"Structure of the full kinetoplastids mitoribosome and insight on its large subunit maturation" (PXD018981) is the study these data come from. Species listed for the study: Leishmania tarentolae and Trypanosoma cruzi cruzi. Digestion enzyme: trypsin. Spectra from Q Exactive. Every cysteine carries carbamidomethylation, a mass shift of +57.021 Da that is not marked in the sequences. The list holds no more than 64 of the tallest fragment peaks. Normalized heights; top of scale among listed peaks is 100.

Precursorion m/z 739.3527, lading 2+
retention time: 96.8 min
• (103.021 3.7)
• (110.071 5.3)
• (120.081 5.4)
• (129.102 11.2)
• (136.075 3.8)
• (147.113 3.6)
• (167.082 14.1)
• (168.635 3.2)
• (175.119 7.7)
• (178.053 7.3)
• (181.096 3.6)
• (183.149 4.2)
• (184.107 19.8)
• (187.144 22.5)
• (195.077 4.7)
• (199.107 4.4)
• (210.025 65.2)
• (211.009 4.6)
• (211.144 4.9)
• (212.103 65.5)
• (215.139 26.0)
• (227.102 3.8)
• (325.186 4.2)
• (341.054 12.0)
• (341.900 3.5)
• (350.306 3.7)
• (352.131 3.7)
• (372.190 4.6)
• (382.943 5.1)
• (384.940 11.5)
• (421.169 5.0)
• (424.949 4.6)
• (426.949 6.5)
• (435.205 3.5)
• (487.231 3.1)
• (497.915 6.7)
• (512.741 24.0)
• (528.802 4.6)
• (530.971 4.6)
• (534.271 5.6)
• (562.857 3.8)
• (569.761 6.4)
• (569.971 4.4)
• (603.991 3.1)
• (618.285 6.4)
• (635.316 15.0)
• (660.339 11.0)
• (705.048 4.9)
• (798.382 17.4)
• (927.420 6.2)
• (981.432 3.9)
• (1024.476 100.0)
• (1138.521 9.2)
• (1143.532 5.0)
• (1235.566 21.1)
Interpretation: EIPNPEYTVMER
Conf.: 0.99
Chemical formula: C64H100N16O22S
Theoretical neutral mass: 1476.6919 Da
Precursor error: -0.7 ppm
Bonds covered: 9 of 11
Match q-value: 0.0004
Order not fixed by the main ion series: E1-I2, M10-E11
What each peak is:
136.075 → imm(Y)
175.119 → y1
183.149 → internal IP-CO
184.107 → internal PN-CO
199.107 → internal PE-CO
211.144 → internal IP
212.103 → internal PN
215.139 → a2
227.102 → internal PE
325.186 → internal IPN
435.205 → y3
512.741 → y8++
534.271 → y4
569.761 → y9++
618.285 → y10++
635.316 → y5
798.382 → y6
927.420 → y7
1024.476 → y8
1138.521 → y9
1235.566 → y10